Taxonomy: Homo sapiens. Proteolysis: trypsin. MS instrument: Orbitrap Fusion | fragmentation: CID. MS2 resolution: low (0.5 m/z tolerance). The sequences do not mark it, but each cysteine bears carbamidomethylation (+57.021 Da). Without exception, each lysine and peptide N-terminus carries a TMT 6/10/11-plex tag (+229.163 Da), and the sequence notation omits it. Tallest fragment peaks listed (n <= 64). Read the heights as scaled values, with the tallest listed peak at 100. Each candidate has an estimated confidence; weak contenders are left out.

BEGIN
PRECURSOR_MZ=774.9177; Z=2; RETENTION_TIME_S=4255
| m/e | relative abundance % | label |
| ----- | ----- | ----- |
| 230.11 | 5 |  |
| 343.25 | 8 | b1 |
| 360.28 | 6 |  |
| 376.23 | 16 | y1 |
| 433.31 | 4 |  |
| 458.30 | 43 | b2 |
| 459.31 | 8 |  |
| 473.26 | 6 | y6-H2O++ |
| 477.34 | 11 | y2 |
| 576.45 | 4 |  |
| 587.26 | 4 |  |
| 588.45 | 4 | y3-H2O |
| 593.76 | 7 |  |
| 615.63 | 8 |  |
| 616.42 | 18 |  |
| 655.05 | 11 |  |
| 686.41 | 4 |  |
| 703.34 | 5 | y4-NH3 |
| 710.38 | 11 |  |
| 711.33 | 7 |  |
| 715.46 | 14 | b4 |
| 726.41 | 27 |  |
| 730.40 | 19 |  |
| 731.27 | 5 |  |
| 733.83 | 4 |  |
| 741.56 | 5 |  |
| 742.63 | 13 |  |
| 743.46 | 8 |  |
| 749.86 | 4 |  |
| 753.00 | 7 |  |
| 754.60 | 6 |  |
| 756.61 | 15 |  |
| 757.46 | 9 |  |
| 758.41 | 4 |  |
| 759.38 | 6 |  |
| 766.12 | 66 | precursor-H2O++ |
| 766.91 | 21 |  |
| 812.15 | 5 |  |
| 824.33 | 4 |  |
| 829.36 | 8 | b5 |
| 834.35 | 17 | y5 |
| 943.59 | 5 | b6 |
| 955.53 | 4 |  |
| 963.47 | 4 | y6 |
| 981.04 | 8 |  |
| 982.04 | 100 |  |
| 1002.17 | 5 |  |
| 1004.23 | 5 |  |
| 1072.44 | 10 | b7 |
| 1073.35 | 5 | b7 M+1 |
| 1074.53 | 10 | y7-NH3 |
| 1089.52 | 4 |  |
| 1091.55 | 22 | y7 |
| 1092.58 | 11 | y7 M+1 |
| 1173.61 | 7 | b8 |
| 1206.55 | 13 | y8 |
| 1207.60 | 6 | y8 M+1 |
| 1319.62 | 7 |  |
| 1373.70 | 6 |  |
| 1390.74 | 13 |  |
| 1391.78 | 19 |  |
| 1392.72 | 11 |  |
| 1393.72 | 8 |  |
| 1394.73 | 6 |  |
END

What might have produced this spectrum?
IDQENNETK
Conf.: confident
Next best: nothing close

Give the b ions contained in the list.
b1, b2, b4, b5, b6, b7 and b8.

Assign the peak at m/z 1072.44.
m/z: 1072.44 | Ion: b7 | Description: the first 7 residues (IDQENNE), charge 1+

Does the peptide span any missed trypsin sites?
No site was missed.

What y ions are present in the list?
y1, y2, y5, y6, y7 and y8.